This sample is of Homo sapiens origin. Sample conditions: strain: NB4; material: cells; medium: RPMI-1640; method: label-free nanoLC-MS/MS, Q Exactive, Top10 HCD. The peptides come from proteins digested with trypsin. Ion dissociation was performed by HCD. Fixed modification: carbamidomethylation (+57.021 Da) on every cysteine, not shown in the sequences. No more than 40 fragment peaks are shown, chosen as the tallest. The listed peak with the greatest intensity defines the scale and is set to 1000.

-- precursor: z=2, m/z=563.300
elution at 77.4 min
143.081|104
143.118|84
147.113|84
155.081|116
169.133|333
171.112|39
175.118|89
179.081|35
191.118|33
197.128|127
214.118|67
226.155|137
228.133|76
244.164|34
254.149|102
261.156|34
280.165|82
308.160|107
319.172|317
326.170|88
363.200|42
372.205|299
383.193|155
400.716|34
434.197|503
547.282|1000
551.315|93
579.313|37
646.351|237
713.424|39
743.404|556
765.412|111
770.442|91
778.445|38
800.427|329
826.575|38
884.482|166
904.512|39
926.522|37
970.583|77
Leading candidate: (-17.03)-QTLGPVLDSGR (confidence 99%)
Mods: cyclisation to pyroglutamate on the N-terminus
Chemical formula: C48H80N14O17
Observed mass: 1124.585 Da
Peaks accounted for:
m/z 143.118: internal LG-CO
m/z 155.081: internal GP
m/z 169.133: internal PV-CO
m/z 171.112: internal LG
m/z 175.118: y1
m/z 197.128: internal PV
m/z 254.149: internal GPV
m/z 308.160: b3-H2O
m/z 319.172: y3
m/z 326.170: b3
m/z 363.200: y7-H2O^2
m/z 372.205: y7^2
m/z 383.193: b4
m/z 400.716: y8^2
m/z 434.197: y4
m/z 547.282: y5
m/z 551.315: a6
m/z 579.313: b6
m/z 646.351: y6
m/z 743.404: y7
m/z 800.427: y8